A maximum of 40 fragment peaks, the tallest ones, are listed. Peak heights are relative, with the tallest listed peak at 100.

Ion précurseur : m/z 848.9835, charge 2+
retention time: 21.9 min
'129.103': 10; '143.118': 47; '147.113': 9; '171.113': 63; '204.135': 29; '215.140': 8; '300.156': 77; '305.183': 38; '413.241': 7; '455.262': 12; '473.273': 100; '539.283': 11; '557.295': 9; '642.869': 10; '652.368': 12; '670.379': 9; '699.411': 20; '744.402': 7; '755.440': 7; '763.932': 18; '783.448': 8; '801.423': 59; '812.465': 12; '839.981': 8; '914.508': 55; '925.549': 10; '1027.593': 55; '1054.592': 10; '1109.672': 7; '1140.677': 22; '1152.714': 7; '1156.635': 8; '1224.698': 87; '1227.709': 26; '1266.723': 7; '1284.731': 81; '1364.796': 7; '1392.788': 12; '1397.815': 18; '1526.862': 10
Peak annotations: 147.113: y(1) +K | 204.135: y(2) +G | 305.183: y(3) +T | 473.273: y(5) +PA | 744.402: y(7) +RD | 801.423: y(8) +G | 914.508: y(9) +L | 1027.593: y(10) +L | 1140.677: y(11) +L | 1227.709: y(12) +S | 1284.731: y(13) +G | 642.869: y(13)²⁺ | 1397.815: y(14) +I | 699.411: y(14)²⁺ | 1526.862: y(15) +E | 763.932: y(15)²⁺ | 171.113: b(2) +AV | 300.156: b(3) +E | 413.241: b(4) +I | 557.295: b(6) +GS | 670.379: b(7) +L | 1109.672: b(11) | 1224.698: b(12) +D | 1392.788: b(14) +PA | 129.103: y(1)-H2O | 455.262: y(5)-H2O | 1266.723: y(13)-H2O | 539.283: b(6)-H2O | 652.368: b(7)-H2O | 143.118: a(2) | 1364.796: a(14) | 839.981: prec-H2O²⁺
Best candidate: AVEIGSLLLGRDPATGK
Assignment confidence: secure, 99%
Modified residues: none
Monoisotopic mass: 1695.9519 Da
Precursor mass error: +0.3 ppm
Bonds covered: 14 of 16
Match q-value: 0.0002
Protein match: Tryptophanase (tnaA, Q9KN05)
Order not shown by the fragments: A1-V2, P13-A14

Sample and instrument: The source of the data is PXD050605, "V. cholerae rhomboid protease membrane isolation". The specimen is from Vibrio cholerae O1 biovar El Tor str. N16961. Sample details: strain: N16961; material: membrane fraction; fraction: gel band 10. The proteins had been digested by trypsin. Data were collected on Orbitrap Fusion Lumos.